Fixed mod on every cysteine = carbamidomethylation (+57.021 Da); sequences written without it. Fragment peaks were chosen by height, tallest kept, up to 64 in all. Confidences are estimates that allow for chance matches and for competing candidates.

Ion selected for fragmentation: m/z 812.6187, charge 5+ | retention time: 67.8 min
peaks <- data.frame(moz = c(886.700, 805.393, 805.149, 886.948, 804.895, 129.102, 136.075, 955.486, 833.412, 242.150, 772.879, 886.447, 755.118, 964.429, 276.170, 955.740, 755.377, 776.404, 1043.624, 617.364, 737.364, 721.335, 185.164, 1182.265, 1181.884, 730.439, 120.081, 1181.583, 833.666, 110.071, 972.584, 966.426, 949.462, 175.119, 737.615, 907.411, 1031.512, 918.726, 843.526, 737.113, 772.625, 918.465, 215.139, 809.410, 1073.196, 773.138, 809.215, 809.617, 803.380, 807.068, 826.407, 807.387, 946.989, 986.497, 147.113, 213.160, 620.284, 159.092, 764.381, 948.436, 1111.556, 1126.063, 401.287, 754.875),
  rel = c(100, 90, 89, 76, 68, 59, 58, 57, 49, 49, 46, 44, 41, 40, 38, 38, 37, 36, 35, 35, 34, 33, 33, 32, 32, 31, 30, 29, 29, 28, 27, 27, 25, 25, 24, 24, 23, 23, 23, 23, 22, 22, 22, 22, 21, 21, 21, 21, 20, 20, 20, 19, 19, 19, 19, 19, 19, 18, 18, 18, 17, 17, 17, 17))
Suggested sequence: IQFKPDDGTTPDRIAQITGPPDRCQHAAEIITDLLR
Posterior probability: 0.90
Formula: C175H284N52O57S
Theoretical neutral mass: 4058.0644 Da
Error: -1.8 ppm
Matched intensity: 21%
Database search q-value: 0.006
Protein match: Far upstream element-binding protein 1 (Fubp1, Q91WJ8)
Protein positions: 305-340
Organism: Mus musculus
Order not fixed by the main ion series: I1-Q2, F3-K4, P5-T18, G19-A27, T32-D33
Identified fragments:
- 242.15: b2
- 1043.62: y9
- 617.36: y5
- 730.44: y6
- 120.08: imm(F)
- 1181.58: y32^3
- 110.07: imm(H)
- 972.58: y8
- 175.12: y1
- 1031.51: y18^2
- 843.53: y7
- 809.41: precursor-NH3^5 iso1
- 809.22: precursor-NH3^5
- 809.62: precursor-NH3^5 iso2
- 826.41: b7-H2O
- 401.29: y3

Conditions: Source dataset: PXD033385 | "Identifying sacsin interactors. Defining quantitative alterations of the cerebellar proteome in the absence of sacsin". Species listed for the study: Homo sapiens and Mus musculus. Recorded for this sample: strain: C57BL/6; material: cerebellum; genotype: Sacs knockout; extract: whole tissue lysate (8 M urea); method: Orbitrap Exploris 480. The digest was prepared with trypsin. The technique used to fragment the peptides was HCD.